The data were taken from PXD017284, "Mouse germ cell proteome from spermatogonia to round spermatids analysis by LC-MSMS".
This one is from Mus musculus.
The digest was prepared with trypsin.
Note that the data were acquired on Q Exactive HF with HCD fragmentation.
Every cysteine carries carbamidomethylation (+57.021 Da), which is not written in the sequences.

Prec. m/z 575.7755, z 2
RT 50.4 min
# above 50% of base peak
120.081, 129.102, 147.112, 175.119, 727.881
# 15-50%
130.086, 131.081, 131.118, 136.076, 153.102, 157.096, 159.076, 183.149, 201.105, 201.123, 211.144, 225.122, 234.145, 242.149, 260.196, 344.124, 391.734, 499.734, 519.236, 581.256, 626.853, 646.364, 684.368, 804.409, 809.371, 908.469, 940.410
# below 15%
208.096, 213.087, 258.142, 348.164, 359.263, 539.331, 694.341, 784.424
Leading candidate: IPMDISSMEK (prob. 99%)
Modified residues: none
Chemical formula: C48H83N11O17S2
Theoretical neutral mass: 1149.5410 Da
Precursor mass error: -3.9 ppm
Source protein: Chromatin remodeling regulator CECR2 (Cecr2, E9Q2Z1)
Precursor neutral mass: 1149.536 Da
Assigned peaks: 129.102 y1-H2O, 147.112 y1, 809.371 y7, 130.086 y1-NH3, 940.410 y8, 519.236 y9++, 581.256 y5, 183.149 a2, 344.124 internal PMD, 211.144 b2, 694.341 y6, 258.142 y2-H2O